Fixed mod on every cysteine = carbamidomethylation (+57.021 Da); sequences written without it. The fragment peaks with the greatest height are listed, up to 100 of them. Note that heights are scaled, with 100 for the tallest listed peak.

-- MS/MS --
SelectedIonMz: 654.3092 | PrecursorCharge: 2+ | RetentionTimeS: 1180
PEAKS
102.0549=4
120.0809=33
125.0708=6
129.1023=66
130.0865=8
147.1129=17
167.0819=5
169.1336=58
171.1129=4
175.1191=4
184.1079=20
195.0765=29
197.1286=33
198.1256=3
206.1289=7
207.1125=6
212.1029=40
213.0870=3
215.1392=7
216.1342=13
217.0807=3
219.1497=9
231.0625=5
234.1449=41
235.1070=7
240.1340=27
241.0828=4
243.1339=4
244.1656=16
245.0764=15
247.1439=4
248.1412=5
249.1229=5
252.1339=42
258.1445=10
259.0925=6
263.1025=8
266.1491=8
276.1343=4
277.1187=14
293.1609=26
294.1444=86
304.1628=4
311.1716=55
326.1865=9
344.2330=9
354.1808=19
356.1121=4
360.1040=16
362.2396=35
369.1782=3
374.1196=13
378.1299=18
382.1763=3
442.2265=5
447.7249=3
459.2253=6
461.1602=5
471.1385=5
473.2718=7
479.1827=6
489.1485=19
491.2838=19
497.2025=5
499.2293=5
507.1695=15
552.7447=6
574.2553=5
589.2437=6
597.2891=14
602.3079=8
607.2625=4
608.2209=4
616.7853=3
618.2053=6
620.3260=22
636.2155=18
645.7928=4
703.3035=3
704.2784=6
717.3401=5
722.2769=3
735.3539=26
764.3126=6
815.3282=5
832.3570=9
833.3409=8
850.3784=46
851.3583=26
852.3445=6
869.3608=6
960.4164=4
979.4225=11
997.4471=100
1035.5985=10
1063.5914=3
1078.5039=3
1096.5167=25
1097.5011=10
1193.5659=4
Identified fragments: 997.4471 is y8; 294.1444 is b3-NH3; 129.1023 is y1-H2O; 169.1336 is int PV-CO; 311.1716 is b3; 850.3784 is y7; 234.1449 is y2; 212.1029 is b2; 362.2396 is y3; 197.1286 is int PV; 120.0809 is imm F; 195.0765 is b2-NH3; 240.1340 is int EK-H2O; 735.3539 is y6; 293.1609 is b3-H2O; 1096.5167 is y9; 620.3260 is y5; 184.1079 is a2; 489.1485 is int DDEE; 491.2838 is y4; 378.1299 is int FDD; 147.1129 is y1; 360.1040 is int DDE; 507.1695 is int FDDE; 245.0764 is int DE; 597.2891 is y10++; 216.1342 is y2-H2O; 374.1196 is int DEE; 258.1445 is int EK; 219.1497 is int VF-CO; 344.2330 is y3-H2O; 130.0865 is y1-NH3; 263.1025 is int FD; 235.1070 is int FD-CO; 473.2718 is y4-H2O; 259.0925 is int EE; 459.2253 is int PVFD; 231.0625 is int DD; 574.2553 is int PVFDD; 717.3401 is y6-H2O; 499.2293 is y8++; 356.1121 is int DEE-H2O; 645.7928 is p-NH3++; 247.1439 is int VF; 241.0828 is int EE-H2O; 102.0549 is imm E; 1193.5659 is y10; 1078.5039 is y9-H2O; 217.0807 is int DE-CO
Shortlist:
1. NPVFDDEEKSK, 99%
Calculated monoisotopic mass: 1306.6041 Da; Precursor error: -0.2 ppm; Bonds covered: 10 of 10

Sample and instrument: Experimental condition: run type: standard. Fragmentation mode: HCD. Sample: chemically synthesised peptides.